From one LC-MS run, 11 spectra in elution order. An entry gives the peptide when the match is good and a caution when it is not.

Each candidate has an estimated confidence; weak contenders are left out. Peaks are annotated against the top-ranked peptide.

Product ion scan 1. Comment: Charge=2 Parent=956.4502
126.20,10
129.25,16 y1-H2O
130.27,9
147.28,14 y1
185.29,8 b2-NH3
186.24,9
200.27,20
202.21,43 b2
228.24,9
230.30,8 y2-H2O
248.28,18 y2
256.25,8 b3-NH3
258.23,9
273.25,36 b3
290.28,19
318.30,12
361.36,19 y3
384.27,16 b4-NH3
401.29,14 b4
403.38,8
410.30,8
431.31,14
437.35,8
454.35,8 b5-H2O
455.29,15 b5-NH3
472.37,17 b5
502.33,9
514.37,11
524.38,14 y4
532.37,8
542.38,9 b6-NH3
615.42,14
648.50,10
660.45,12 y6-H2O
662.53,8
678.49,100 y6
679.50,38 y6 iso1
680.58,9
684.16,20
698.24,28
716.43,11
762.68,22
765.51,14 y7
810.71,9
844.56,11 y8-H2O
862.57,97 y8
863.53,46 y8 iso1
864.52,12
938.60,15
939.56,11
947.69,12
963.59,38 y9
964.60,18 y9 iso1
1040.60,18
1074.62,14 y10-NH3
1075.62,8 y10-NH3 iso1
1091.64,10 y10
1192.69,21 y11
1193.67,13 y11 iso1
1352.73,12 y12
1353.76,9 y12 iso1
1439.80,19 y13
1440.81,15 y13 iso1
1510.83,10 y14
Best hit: SNAQASC(+57.02)TQTPSPGYLTK picked at isotope +1
Assignment confidence: confident
Alternative assignments: none

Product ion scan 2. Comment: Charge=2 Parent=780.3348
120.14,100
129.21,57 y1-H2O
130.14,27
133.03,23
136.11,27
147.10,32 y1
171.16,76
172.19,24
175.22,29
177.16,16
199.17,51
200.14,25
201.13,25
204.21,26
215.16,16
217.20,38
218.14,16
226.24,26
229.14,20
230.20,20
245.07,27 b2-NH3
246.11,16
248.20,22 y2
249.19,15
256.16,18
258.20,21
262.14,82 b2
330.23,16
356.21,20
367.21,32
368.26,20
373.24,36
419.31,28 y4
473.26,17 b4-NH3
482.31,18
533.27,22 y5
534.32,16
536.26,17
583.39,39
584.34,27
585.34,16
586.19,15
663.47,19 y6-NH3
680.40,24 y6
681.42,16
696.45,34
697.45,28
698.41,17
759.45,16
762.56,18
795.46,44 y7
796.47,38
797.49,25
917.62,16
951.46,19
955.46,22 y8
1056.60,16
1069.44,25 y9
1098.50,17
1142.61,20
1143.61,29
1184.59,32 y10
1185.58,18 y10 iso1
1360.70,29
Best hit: FNLDNC(+57.02)DFNGNTK picked at isotope +1
Assignment confidence: confident
Alternative assignments: none

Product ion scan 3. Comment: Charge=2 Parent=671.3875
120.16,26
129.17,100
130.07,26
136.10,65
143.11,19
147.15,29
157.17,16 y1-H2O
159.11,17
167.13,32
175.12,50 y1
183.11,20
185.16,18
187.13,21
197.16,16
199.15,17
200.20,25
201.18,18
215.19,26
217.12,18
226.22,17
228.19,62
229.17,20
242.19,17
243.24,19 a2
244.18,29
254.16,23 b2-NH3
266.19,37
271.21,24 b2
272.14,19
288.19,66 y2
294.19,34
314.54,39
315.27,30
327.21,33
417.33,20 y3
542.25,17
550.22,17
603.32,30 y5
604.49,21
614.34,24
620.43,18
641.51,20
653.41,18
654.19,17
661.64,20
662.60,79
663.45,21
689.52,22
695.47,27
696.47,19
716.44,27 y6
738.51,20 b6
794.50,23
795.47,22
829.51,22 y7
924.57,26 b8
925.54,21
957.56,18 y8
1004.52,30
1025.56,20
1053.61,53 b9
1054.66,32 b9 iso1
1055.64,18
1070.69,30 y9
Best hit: NRLQLLGEELR picked at isotope +1
Assignment confidence: confident
Alternative assignments: none

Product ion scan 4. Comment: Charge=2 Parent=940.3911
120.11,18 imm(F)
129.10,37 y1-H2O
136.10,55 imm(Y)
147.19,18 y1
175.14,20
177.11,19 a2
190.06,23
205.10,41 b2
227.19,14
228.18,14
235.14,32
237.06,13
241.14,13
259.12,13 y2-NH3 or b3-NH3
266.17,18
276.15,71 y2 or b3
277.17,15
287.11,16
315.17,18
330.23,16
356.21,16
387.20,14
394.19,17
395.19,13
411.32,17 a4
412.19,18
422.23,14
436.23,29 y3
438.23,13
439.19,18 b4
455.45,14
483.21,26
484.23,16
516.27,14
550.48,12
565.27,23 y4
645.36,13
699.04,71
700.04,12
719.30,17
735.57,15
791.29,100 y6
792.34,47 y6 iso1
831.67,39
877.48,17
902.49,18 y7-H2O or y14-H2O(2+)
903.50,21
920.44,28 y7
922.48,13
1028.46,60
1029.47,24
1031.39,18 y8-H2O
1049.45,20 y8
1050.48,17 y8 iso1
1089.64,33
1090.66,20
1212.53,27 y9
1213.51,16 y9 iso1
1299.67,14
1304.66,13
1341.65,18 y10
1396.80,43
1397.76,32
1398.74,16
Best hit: GFAYVEYEEPEEC(+57.02)EK picked at isotope +1
Assignment confidence: confident
Alternative assignments: none

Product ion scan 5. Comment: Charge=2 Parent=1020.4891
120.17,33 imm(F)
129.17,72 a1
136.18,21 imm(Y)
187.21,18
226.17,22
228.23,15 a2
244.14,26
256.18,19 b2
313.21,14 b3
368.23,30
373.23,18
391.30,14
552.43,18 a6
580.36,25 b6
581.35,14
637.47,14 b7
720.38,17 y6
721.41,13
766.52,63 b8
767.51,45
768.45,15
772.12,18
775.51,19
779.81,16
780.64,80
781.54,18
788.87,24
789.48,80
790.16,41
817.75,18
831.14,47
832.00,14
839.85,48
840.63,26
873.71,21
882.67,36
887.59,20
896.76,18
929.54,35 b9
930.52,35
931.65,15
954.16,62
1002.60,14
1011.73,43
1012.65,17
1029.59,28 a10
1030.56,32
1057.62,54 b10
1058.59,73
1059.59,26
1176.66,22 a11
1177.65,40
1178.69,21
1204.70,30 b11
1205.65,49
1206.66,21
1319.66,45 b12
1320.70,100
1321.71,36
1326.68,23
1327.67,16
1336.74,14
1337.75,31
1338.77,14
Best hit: RVGPGLGEYQFDKETLDD picked at isotope +1
Assignment confidence: probable
Alternative assignments: none

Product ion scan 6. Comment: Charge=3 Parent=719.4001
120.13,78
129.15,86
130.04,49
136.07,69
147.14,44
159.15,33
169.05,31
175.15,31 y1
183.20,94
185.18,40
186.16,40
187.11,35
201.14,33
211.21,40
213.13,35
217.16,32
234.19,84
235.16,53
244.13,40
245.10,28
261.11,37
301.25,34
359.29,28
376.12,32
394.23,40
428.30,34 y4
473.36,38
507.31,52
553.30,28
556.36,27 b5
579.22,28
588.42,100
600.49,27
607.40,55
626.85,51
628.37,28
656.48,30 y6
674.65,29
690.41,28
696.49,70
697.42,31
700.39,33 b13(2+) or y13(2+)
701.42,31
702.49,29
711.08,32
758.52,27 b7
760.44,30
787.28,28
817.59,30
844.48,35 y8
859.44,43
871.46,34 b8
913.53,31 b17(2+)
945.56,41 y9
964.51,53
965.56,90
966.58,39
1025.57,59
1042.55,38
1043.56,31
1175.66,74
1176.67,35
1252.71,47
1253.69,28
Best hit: (+57.02)-KIAADTTLLQVTSTVEPVGR
Assignment confidence: unlikely
Alternative assignments: none

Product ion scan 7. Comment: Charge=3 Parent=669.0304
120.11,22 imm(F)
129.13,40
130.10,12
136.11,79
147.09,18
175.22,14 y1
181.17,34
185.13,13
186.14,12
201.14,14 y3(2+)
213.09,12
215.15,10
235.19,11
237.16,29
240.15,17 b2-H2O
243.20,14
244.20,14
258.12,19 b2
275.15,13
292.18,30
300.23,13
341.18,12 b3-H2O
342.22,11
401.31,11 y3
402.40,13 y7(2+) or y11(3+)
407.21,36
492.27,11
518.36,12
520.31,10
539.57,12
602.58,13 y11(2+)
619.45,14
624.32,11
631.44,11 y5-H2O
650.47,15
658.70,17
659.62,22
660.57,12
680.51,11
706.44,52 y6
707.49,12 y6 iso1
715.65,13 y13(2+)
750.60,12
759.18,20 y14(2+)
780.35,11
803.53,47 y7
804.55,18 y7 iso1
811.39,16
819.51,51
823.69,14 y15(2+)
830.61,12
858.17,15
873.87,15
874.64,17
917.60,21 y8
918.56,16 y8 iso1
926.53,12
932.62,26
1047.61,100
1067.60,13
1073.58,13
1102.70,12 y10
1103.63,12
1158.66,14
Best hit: EQTESILTGKNPGTFLIR picked at isotope +1
Assignment confidence: confident
Alternative assignments: none

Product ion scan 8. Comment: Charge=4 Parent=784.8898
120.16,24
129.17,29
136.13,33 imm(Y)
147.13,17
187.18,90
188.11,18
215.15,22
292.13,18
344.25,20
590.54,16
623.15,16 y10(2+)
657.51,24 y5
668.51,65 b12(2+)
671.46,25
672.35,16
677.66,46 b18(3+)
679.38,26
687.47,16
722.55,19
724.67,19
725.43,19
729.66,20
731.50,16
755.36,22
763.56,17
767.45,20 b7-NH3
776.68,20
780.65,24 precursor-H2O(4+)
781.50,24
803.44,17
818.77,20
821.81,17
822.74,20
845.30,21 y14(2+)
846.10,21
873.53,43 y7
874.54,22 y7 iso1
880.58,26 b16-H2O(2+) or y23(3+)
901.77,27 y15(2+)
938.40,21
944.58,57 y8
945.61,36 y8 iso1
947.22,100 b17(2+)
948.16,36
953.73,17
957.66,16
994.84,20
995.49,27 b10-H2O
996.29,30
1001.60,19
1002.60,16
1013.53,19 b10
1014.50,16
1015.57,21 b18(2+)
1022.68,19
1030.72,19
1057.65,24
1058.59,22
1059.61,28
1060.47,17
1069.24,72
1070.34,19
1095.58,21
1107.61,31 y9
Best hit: NRLDAVDATGH(+57.02)QLISEDHYASELIQQR
Assignment confidence: possible
Alternative assignments: NRLD(+57.02)AVDATGHQLISEDHYASELIQQR (unlikely); NRLDAVD(+57.02)ATGHQLISEDHYASELIQQR (unlikely)
Same sequence; the site is what is uncertain.

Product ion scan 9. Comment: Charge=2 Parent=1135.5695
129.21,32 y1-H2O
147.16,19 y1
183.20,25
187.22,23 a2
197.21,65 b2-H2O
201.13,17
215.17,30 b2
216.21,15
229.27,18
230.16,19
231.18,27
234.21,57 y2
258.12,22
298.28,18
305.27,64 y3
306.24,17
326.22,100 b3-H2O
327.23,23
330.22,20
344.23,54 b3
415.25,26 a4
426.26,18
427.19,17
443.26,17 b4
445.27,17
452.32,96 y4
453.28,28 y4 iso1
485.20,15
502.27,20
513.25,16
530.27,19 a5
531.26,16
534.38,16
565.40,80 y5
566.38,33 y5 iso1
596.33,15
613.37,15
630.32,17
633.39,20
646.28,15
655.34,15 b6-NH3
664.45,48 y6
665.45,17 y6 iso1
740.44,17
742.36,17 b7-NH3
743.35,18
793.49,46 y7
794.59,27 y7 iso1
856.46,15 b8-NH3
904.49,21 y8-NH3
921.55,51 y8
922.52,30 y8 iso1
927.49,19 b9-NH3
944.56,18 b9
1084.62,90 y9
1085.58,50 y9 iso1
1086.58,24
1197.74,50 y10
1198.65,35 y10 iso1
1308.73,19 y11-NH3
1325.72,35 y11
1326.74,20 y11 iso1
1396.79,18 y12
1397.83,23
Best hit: LTEVDNSNAQLYQEVLFASK picked at isotope +1
Assignment confidence: confident
Alternative assignments: none

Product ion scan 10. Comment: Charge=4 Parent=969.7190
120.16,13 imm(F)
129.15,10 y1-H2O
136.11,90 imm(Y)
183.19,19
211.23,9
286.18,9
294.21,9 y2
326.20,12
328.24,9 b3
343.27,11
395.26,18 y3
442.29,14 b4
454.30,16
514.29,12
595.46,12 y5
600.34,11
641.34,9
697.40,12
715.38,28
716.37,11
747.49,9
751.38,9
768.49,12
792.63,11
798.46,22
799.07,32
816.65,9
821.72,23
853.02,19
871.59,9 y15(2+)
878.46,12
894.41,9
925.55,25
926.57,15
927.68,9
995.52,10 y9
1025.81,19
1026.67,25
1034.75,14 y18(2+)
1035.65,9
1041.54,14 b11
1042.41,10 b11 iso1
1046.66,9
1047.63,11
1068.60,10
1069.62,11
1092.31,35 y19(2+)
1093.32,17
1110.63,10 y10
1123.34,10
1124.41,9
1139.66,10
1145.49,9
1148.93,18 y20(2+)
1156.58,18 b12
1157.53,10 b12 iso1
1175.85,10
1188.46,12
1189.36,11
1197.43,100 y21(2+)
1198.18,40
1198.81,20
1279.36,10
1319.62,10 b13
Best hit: VDLNPGSATADDYYPLDQPTIQFDKDATEVTVTFK picked at isotope +1
Assignment confidence: confident
Alternative assignments: none

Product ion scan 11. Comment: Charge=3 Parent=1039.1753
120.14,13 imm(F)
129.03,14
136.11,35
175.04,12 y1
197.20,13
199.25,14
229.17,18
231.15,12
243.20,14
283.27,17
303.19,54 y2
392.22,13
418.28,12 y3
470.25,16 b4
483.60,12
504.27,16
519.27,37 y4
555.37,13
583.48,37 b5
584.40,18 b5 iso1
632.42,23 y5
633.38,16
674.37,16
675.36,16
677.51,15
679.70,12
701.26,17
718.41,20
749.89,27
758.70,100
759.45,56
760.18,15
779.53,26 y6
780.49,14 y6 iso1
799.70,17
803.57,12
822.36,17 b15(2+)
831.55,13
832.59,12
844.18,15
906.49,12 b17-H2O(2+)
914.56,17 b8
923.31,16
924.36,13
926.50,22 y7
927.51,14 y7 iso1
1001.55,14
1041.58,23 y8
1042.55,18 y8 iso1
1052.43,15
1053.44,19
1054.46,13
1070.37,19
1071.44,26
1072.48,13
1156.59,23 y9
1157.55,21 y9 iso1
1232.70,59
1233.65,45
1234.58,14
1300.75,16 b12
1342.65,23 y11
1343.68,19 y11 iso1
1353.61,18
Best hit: KVELLPFSSLEGITEEGEDDFFITDQR picked at isotope +1
Assignment confidence: confident
Alternative assignments: none

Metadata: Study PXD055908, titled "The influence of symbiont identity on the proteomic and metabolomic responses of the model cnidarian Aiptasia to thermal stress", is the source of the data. This sample is of Exaiptasia diaphana origin. Sample conditions: material: host tissue fraction (symbionts removed). The proteins underwent trypsin digestion. Tandem mass spectra were obtained on Orbitrap Fusion Lumos by means of HCD fragmentation. Low-resolution MS/MS; allow 0.5 m/z on fragment masses.